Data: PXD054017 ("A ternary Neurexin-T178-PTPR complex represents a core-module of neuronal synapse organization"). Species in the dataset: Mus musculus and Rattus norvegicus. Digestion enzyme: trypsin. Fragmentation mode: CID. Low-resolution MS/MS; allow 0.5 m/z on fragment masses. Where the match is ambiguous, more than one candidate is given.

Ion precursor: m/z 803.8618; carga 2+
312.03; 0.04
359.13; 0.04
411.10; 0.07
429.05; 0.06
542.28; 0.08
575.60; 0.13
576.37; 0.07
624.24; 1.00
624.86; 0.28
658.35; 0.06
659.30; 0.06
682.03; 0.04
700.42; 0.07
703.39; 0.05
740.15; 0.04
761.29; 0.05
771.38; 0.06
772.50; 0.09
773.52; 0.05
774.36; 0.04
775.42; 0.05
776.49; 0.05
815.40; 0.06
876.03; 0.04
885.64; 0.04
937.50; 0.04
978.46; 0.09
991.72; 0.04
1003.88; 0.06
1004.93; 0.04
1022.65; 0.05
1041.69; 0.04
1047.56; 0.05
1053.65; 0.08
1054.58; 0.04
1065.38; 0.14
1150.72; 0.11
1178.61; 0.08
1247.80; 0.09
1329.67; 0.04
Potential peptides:
1. [Formyl]-EATVLSYDGSMFMK (0.30)
2. EAT[Formyl]VLSYDGSMFMK (0.05)
Too few site-determining ions to place the modification firmly.
Neutral mass: 1605.709 Da
Annotated peaks, taking the likeliest candidate: 700.42 y6 | 815.40 y7 | 978.46 y8 | 1065.38 y9 | 1178.61 y10 | 429.05 b4 | 542.28 b5 | 1329.67 b12 | 1047.56 y9-H2O | 312.03 b3-H2O | 411.10 b4-H2O